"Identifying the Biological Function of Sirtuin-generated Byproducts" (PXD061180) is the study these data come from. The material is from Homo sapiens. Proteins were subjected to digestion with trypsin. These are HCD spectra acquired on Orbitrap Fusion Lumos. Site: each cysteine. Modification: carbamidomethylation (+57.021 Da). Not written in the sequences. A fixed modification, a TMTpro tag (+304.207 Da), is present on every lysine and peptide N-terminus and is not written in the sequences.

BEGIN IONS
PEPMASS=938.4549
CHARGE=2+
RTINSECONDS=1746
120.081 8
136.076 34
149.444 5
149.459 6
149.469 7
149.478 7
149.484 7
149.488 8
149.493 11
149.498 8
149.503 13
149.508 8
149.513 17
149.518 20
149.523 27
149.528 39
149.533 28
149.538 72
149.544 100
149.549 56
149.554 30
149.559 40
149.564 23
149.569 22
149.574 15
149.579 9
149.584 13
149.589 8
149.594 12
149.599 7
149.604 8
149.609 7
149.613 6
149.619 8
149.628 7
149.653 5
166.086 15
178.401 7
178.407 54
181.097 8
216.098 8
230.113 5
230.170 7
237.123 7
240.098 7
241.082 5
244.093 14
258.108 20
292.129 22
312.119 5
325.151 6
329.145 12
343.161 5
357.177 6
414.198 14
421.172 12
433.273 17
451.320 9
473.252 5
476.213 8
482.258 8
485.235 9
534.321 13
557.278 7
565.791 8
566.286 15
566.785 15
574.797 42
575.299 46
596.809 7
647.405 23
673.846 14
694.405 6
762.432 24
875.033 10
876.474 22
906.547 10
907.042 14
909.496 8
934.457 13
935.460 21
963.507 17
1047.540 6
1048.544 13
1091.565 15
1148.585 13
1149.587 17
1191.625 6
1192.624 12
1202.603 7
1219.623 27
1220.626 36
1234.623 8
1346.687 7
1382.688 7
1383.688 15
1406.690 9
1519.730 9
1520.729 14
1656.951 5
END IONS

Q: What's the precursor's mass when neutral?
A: First m/z − 1.00728, then × 2: 1874.895 Da.

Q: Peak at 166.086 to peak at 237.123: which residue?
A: The interval measures 71.037 and matches alanine (A), residue mass 71.037.

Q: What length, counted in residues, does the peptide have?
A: Peptide length = 14 residues.

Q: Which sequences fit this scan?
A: QTIDNSQGAYQEAF
Reliability: confident, 99%
Not ruled out: none

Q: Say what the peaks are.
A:
- y(1), 166.086
- y(2), 237.123
- b(1), 433.273
- b(2), 534.321
- b(3), 647.405
- b(4), 762.432
- b(5), 876.474
- b(6), 963.507
- b(7), 1091.565
- b(8), 1148.585
- b(9), 1219.623
- b(10), 1382.688
- y(4)-H2O, 476.213
- b(9)-NH3, 1202.603
- a(9), 1191.625
- imm F, 120.081
- imm Y, 136.076
- b(8) M+1, 1149.587
- b(9) M+1, 1220.626

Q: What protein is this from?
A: 14-3-3 protein theta (YWHAQ, P27348), residues 140 to 153.

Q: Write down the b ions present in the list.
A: b1, b2, b3, b4, b5, b6, b7, b8, b9 and b10.

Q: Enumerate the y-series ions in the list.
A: y1 and y2.

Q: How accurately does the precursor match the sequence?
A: From the calculated m/z, 938.4558, an error of -1.0 ppm follows.